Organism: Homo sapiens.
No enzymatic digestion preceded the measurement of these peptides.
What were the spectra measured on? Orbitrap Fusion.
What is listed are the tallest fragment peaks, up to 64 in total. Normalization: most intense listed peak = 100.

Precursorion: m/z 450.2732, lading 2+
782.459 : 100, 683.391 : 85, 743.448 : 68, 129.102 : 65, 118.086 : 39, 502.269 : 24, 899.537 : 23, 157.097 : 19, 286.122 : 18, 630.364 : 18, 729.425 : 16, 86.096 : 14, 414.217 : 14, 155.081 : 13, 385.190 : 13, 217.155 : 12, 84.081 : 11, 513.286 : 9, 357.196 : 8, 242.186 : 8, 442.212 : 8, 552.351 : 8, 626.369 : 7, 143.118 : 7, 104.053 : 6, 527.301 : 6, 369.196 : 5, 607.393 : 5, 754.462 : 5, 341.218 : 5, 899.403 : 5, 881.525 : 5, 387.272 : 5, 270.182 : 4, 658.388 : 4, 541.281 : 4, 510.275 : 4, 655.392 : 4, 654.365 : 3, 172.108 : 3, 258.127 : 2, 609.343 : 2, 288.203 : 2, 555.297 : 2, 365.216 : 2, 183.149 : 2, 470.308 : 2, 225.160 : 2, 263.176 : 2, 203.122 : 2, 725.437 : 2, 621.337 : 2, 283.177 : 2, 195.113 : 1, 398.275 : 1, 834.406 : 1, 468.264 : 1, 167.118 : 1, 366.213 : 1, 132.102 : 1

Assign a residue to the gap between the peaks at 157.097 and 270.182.
Gap 113.085: leucine or isoleucine (L/I), residue mass 113.084.

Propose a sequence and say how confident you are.
GVLKPGMVV
Confidence: very high

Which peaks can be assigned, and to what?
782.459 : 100 b8, 683.391 : 85 b7, 743.448 : 68 y7, 129.102 : 65 a2, 118.086 : 39 y1, 502.269 : 24 y5, 899.537 : 23 p, 157.097 : 19 b2, 286.122 : 18 PGM internal, 630.364 : 18 y6, 729.425 : 16 unassigned, 86.096 : 14 immonium L/I, 414.217 : 14 KPGM internal, 155.081 : 13 PG internal, 385.190 : 13 PGMV internal, 217.155 : 12 y2, 84.081 : 11 immonium K-NH3, 513.286 : 9 unassigned, 357.196 : 8 unassigned, 242.186 : 8 a3, 442.212 : 8 unassigned, 552.351 : 8 b6, 626.369 : 7 unassigned, 143.118 : 7 unassigned, 104.053 : 6 immonium M, 527.301 : 6 unassigned, 369.196 : 5 unassigned, 607.393 : 5 unassigned, 754.462 : 5 a8, 341.218 : 5 unassigned, 899.403 : 5 unassigned, 881.525 : 5 unassigned, 387.272 : 5 unassigned, 270.182 : 4 b3, 658.388 : 4 unassigned, 541.281 : 4 unassigned, 510.275 : 4 unassigned, 655.392 : 4 a7, 654.365 : 3 unassigned, 172.108 : 3 unassigned, 258.127 : 2 unassigned, 609.343 : 2 unassigned, 288.203 : 2 unassigned, 555.297 : 2 unassigned, 365.216 : 2 unassigned, 183.149 : 2 unassigned, 470.308 : 2 unassigned, 225.160 : 2 unassigned, 263.176 : 2 unassigned, 203.122 : 2 unassigned, 725.437 : 2 unassigned, 621.337 : 2 unassigned, 283.177 : 2 KPG internal, 195.113 : 1 unassigned, 398.275 : 1 b4, 834.406 : 1 unassigned, 468.264 : 1 unassigned, 167.118 : 1 unassigned, 366.213 : 1 unassigned, 132.102 : 1 unassigned

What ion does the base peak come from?
That peak, m/z 782.459, is b8: the first 8 residues (GVLKPGMV), charge 1+.

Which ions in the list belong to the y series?
y1, y2, y5, y6 and y7.

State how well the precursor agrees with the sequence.
The computed m/z is 450.2728; the error is therefore +0.9 ppm.